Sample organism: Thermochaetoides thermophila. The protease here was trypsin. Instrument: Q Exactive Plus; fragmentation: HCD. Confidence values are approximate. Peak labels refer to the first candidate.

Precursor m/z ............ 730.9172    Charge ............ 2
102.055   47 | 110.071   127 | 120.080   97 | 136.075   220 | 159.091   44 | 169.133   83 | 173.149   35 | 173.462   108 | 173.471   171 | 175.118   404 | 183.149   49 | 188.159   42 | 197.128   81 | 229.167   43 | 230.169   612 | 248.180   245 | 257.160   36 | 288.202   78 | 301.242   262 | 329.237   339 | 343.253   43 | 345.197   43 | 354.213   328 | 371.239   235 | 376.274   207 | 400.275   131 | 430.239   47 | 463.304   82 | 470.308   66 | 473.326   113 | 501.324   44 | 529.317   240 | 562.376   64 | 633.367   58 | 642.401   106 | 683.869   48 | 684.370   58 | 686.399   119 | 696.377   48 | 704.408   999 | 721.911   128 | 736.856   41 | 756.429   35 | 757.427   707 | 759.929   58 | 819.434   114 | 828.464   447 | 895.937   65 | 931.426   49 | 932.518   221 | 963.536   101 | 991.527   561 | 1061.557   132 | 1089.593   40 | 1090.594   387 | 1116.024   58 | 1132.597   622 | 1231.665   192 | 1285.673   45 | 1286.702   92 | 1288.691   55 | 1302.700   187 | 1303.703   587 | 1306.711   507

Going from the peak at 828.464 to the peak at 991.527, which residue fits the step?
The match is tyrosine (Y): gap 163.063, residue mass 163.063.

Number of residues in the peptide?
It has 11 residues.

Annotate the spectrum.
m/z 175.12: y1 +R
m/z 371.24: y3 +PV
m/z 470.31: y4 +V
m/z 633.37: y5 +Y
m/z 704.41: y6 +A
m/z 819.43: y7 +N[+0.9840]
m/z 932.52: y8 +L
m/z 1061.56: y9 +E
m/z 1132.60: y10 +A
m/z 329.24: b1 +[+229.1629]-V
m/z 400.28: b2 +A
m/z 529.32: b3 +E
m/z 642.40: b4 +L
m/z 757.43: b5 +N[+0.9840]
m/z 828.46: b6 +A
m/z 991.53: b7 +Y
m/z 1090.59: b8 +V
m/z 257.16: y2-NH3
m/z 354.21: y3-NH3
m/z 301.24: a1
m/z 501.32: a3
m/z 963.54: a7
m/z 721.91: prec-H2O^2+
m/z 169.13: int VP-CO
m/z 197.13: int VP
m/z 102.06: imm E
m/z 136.08: imm Y
m/z 230.17: whole tag

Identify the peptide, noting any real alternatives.
[+229.1629]-VAELN[+0.9840]AYVPVR, 0.99

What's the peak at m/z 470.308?
The ion y4 gives the peak at m/z 470.308; it corresponds to the last 4 residues (VPVR), charge 1+.

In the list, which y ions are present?
y1, y3, y4, y5, y6, y7, y8, y9 and y10.